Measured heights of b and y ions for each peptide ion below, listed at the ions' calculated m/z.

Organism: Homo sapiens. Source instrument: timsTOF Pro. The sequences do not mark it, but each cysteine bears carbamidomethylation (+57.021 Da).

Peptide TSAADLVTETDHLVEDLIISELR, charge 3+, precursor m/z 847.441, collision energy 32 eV
288.203 71 y2+
417.246 61 y3+
446.188 46 b5+
504.278 44 y4+
559.272 20 b6+
617.362 83 y5+
650.380 53 y11++
658.341 43 b7+
677.828 59 b13++
730.446 44 y6+
759.388 29 b8+
791.883 39 b15++
843.530 43 y7+
849.397 39 b16++
888.431 26 b9+
891.468 41 y15++
905.939 100 b17++
941.991 81 y16++
962.481 48 b18++
991.526 27 y17++
1048.068 69 y18++
1087.599 15 y9+
1105.581 87 y19++
1141.100 35 y20++
1176.618 51 y21++

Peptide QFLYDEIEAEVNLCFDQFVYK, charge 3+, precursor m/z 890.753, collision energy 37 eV
310.176 100 y2+
684.372 59 y5+
799.398 67 y6+
909.435 58 b7+
946.467 59 y7+
1038.478 26 b8+
1106.498 99 y8+
1219.582 49 y9+
1451.669 20 b12+

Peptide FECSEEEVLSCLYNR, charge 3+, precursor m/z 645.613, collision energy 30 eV
406.690 81 y6++
452.225 65 y3+
565.309 100 y4+
577.287 41 y9++
653.224 50 b5+
725.340 64 y5+
782.266 68 b6+
812.372 39 y6+
911.309 15 b7+
925.456 57 y7+
1010.377 32 b8+
1024.524 21 y8+
1210.493 58 b10+

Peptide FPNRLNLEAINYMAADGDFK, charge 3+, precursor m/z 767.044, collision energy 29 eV
294.181 21 y2+
466.230 39 y4+
492.767 27 b8++
509.221 26 y9++
515.273 23 b4+
528.285 100 b9++
566.242 24 y10++
581.257 22 y5+
584.827 27 b10++
622.784 23 y11++
641.849 22 b11++
652.294 8 y6+
658.303 15 y12++
723.331 51 y7+
723.380 23 b12++
742.399 19 b6+
788.901 21 b13++
824.419 27 b14++
854.371 48 y8+
855.484 7 b7+
859.938 38 b15++
984.526 25 b8+
1017.435 22 y9+
1055.563 11 b9+
1076.528 23 y19++
1131.478 22 y10+
1168.647 15 b10+
1315.599 10 y12+

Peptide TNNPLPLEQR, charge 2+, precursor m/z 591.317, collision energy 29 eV
330.141 33 b3+
427.194 30 b4+
432.220 50 y3+
540.278 34 b5+
545.304 45 y4+
642.357 100 y5+
755.441 46 y6+
852.494 56 y7+
879.457 29 b8+
966.537 41 y8+

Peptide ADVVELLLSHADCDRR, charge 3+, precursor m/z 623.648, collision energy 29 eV
385.208 30 b4+
565.262 60 y9++
678.346 100 y11++
742.867 43 y12++
792.402 75 y13++
841.936 41 y14++
899.449 25 y15++
1242.601 22 y10+

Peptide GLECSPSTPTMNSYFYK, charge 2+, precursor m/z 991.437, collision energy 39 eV
457.245 100 y3+
547.218 90 b5+
644.271 34 b6+
952.423 50 y7+
1435.656 29 y12+